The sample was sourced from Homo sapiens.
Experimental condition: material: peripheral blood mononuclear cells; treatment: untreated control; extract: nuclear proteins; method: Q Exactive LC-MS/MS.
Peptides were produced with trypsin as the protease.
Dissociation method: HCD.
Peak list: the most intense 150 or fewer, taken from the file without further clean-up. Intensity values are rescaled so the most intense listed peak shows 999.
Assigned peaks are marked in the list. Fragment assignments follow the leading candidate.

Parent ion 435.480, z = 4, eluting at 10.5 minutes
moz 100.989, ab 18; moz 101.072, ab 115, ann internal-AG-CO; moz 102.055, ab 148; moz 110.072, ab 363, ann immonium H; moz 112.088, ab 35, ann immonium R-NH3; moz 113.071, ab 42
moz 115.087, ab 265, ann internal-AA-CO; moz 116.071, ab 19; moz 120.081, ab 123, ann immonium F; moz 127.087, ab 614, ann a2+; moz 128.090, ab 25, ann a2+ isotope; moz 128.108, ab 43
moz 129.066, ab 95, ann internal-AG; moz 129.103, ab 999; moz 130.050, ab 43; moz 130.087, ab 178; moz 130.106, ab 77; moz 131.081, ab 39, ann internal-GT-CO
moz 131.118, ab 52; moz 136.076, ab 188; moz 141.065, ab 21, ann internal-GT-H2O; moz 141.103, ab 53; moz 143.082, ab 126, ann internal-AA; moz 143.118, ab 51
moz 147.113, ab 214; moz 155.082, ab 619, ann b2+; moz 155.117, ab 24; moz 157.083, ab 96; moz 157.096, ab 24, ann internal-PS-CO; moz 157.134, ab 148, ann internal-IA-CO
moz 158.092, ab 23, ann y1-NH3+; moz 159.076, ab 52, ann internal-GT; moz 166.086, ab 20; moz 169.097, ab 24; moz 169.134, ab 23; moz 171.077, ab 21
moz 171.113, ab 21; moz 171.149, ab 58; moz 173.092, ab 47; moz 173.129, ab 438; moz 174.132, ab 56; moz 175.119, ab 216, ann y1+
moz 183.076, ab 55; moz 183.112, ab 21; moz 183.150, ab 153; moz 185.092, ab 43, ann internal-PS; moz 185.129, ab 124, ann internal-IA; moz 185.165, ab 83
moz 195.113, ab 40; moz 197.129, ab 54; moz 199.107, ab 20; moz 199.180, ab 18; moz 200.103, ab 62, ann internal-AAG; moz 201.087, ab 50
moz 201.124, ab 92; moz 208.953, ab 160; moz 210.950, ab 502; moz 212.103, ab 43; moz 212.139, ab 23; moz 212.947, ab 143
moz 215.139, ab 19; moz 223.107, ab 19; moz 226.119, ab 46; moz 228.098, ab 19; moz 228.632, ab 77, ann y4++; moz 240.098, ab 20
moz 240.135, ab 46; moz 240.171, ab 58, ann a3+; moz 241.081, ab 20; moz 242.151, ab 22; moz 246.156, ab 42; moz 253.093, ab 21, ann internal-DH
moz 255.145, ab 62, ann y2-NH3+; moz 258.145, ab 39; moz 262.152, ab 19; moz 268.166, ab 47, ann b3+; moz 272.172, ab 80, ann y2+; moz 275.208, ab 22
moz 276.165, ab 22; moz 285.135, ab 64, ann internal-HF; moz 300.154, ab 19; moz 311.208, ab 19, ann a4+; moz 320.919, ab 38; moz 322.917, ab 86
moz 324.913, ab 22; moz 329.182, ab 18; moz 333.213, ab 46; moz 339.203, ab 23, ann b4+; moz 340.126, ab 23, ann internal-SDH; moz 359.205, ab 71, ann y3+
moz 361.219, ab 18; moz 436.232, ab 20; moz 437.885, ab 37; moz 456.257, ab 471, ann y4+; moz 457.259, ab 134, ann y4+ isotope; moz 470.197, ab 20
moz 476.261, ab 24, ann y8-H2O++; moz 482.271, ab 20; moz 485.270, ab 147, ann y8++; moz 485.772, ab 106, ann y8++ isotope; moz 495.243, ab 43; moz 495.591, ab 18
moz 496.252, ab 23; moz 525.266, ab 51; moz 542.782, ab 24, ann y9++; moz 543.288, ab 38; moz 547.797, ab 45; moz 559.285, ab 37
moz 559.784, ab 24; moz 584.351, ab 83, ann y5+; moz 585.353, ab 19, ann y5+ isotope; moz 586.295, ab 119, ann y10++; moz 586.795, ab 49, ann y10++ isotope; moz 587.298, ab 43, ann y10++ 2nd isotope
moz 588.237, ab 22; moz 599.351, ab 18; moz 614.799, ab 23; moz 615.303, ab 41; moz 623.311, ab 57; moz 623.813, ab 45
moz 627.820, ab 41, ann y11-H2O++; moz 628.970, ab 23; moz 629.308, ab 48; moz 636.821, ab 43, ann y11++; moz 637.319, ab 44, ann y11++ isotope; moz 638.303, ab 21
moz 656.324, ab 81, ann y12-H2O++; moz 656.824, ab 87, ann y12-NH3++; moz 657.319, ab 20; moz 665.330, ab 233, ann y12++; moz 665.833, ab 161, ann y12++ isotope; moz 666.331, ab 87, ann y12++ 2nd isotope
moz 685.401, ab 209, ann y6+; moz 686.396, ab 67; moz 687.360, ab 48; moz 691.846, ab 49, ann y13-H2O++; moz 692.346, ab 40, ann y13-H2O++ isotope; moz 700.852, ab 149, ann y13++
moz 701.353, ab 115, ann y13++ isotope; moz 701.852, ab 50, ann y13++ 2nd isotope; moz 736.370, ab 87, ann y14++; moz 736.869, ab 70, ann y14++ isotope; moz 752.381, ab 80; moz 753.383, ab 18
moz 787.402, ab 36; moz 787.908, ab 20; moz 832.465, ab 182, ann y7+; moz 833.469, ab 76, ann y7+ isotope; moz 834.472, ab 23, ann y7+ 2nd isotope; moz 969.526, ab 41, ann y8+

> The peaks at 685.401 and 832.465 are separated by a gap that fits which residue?
The observed gap, 147.064, agrees with the residue mass of phenylalanine (F), 147.068.

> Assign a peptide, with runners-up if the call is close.
GPIAAGTSDHFTKPSPR (confidence 0.90)

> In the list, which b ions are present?
b2, b3 and b4.